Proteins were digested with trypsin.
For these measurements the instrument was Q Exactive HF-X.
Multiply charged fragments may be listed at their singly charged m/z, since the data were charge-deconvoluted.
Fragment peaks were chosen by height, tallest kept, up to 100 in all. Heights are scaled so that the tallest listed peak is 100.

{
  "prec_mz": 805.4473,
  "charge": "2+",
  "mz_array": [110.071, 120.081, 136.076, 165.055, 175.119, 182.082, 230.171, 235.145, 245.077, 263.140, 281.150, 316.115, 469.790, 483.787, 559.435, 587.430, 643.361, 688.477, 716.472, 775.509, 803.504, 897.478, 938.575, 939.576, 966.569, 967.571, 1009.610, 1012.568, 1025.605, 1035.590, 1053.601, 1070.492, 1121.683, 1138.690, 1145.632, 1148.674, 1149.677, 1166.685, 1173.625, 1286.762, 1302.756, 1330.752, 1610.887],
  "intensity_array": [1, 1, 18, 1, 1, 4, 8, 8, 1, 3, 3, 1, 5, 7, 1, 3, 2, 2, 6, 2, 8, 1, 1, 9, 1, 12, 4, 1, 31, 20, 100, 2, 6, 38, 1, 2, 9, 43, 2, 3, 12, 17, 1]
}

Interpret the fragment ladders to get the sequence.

The precursor has m/z 805.4473 and charge 2+, which gives a neutral mass of 1608.880 Da.

b series, reading in from the N-terminus, initial value a proton (1.007):
b1 587.430: +586.423 = K(+229.16) with the terminal +229.16
b2 716.472: +129.042 = E
b3 803.504: +87.032 = S
b4 966.569: +163.065 = Y
b5 1053.601: +87.032 = S
b6 1166.685: +113.084 = L/I
Last b ion to whole peptide (MH+, less water): 425.19 = a gap, not read here

Result: (tmt)-K(tmt)ESYSL[425.19], incomplete where a mass is shown. Mass does not tell L from I, so L stands for either.

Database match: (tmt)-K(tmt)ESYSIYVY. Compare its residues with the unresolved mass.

The gap of 425.19 is YVY, calculated 425.195.
Peptide mass: 1608.881 Da (calculated).

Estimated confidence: 99%
Peak annotations:
- 136.076: imm Y
- 182.082: y1
- 230.171: whole tag
- 263.140: y2-H2O
- 281.150: y2
- 483.787: b4^2
- 559.435: a1
- 587.430: b1
- 688.477: a2
- 716.472: b2
- 775.509: a3
- 803.504: b3
- 938.575: a4
- 966.569: b4
- 1025.605: a5
- 1035.590: b5-H2O
- 1053.601: b5
- 1138.690: a6
- 1148.674: b6-H2O
- 1166.685: b6